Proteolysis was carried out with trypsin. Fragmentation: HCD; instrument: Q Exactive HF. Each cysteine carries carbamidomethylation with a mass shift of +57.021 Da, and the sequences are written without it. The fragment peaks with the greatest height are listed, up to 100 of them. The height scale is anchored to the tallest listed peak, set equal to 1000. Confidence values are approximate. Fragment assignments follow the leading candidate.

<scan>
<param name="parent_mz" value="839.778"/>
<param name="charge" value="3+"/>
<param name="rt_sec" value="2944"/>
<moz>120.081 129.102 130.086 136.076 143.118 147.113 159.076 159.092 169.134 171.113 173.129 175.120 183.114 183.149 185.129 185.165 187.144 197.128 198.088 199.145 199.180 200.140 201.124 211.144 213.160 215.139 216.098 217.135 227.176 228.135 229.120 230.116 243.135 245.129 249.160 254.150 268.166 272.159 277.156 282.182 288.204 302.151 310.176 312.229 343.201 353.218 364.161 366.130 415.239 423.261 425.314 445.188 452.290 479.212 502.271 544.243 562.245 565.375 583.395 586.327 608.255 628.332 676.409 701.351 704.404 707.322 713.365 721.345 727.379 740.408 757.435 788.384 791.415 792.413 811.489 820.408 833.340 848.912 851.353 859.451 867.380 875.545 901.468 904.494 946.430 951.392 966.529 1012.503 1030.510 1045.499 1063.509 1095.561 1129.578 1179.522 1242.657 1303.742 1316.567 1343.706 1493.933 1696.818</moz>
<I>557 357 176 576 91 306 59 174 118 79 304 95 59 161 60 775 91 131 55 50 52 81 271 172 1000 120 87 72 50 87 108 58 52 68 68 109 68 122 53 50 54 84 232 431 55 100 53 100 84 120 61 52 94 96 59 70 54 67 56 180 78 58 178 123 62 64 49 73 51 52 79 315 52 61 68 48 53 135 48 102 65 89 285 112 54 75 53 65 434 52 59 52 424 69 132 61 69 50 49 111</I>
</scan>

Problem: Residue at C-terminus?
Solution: Lysine [K].

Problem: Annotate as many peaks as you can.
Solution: 129.102 y1-H2O, 130.086 y1-NH3, 136.076 imm. Y, 147.113 y1, 159.076 internal-SA, 173.129 internal-LS-CO, 183.114 internal-LS-H2O, 185.165 a2, 187.144 internal-TL-CO, 197.128 internal-TL-H2O, 198.088 internal-TN-H2O, 199.145 internal-VV, 201.124 internal-LS, 213.160 b2, 215.139 internal-TL, 216.098 internal-TN, 229.120 internal-VE, 243.135 internal-EI, 249.160 internal-YL-CO, 254.150 internal-LSA-H2O, 272.159 internal-LSA, 277.156 internal-YL, 310.176 y2, 312.229 b3, 366.130 internal-SDY, 423.261 y3, 425.314 b4, 479.212 internal-ISDY, 565.375 b6-H2O, 586.327 y4, 701.351 y5, 788.384 y6, 901.468 y7, 1012.503 y8-H2O, 1030.510 y8, 1129.578 y9, 1242.657 y10, 1343.706 y11

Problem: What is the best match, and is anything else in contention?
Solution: IVVLSAMSGTTNTLVEISDYLYK (confident)

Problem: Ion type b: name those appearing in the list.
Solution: b2, b3 and b4.

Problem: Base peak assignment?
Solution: m/z 213.160: b2, the first 2 residues (IV), charge 1+.

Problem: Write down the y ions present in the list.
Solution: y1, y2, y3, y4, y5, y6, y7, y8, y9, y10 and y11.

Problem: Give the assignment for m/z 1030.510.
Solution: That peak, m/z 1030.510, is y8: the last 8 residues (EISDYLYK), charge 1+.